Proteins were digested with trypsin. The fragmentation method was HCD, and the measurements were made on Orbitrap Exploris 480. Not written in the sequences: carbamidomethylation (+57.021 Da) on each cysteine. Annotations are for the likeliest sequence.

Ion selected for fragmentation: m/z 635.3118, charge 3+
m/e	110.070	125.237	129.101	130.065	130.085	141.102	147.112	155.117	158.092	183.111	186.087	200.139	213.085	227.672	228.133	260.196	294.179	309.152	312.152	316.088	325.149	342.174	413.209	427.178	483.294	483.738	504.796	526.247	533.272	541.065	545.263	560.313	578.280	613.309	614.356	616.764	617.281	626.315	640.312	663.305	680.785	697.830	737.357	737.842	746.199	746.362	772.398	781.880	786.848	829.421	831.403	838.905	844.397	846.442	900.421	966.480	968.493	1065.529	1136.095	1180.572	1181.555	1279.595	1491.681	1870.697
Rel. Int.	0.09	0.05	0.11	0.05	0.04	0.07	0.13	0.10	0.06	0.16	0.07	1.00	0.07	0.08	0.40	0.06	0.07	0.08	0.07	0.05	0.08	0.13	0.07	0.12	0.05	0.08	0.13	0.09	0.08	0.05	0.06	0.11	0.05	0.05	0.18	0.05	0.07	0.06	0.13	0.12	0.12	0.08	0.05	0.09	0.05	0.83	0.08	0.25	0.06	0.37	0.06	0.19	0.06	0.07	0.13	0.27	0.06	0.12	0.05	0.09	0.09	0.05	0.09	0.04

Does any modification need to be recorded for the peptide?
No, none to report.

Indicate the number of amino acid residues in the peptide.
A total of 17 residues.

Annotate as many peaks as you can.
y1+ at 147.112, y2+ at 260.196, y4+ at 560.313, y6+ at 772.398, y7+ at 829.421, y8+ at 966.480, y8++ at 483.738, y9+ at 1065.529, y9++ at 533.272, y10+ at 1180.572, y12++ at 697.830, y13++ at 746.362, y14++ at 781.880, y15++ at 838.905, b2+ at 228.133, b3+ at 342.174, b4+ at 413.209, y1-H2O+ at 129.101, y1-NH3+ at 130.085, y13-H2O++ at 737.357, y13-NH3++ at 737.842, b3-NH3+ at 325.149, a2+ at 200.139, int(NA-CO) at 158.092, int(NA) at 186.087, int(PD) at 213.085, int(PDV) at 312.152, int(PDVD) at 427.178, int(PDVDV) at 526.247, int(PDVDVH) at 663.305, imm. H at 110.070

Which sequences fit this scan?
{"NLNAPDVDVHGPDWNLK": 0.99}

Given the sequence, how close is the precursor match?
Computed m/z 635.3148, giving -4.6 ppm error.